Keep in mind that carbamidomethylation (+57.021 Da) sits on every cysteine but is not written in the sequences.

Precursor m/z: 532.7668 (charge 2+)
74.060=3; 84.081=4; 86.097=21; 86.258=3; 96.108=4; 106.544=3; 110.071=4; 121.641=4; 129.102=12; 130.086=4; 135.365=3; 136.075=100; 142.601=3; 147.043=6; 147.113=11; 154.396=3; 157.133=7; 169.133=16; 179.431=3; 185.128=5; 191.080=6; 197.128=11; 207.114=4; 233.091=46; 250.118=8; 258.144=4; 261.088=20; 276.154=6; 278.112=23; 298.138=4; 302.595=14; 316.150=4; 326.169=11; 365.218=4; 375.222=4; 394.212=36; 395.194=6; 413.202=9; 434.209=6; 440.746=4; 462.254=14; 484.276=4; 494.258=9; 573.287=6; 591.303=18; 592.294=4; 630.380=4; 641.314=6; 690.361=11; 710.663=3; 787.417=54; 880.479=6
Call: YNPVESVEK
Confidence: 99%
Modified residues: none | Formula: C47H73N11O17 | Monoisotopic mass: 1063.5186 Da | Precursor mass error: +0.4 ppm | Share of listed intensity explained: 64% | Species: Aspergillus brasiliensis | Neutral mass: 1063.519 Da | Residues whose order the peaks leave open: Y1-N2, V4-E5
Identified fragments:
- imm. K-NH3, 84.081
- y1-H2O, 129.102
- y1-NH3, 130.086
- imm. Y, 136.075
- y1, 147.113
- internal PV-CO, 169.133
- internal PV, 197.128
- a2, 250.118
- y2-H2O, 258.144
- b2-NH3, 261.088
- y2, 276.154
- b2, 278.112
- internal VES-H2O, 298.138
- internal VES, 316.150
- internal PVE, 326.169
- y3, 375.222
- y7^2, 394.212
- internal PVES, 413.202
- y4, 462.254
- y5-H2O, 573.287
- internal PVESVE, 641.314
- y6, 690.361
- y7, 787.417

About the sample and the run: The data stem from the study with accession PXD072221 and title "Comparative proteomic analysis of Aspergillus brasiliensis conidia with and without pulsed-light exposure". Sampled organism(s): Aspergillus brasiliensis CBS 101740. The digesting enzyme was trypsin. The spectra were recorded on Q Exactive HF.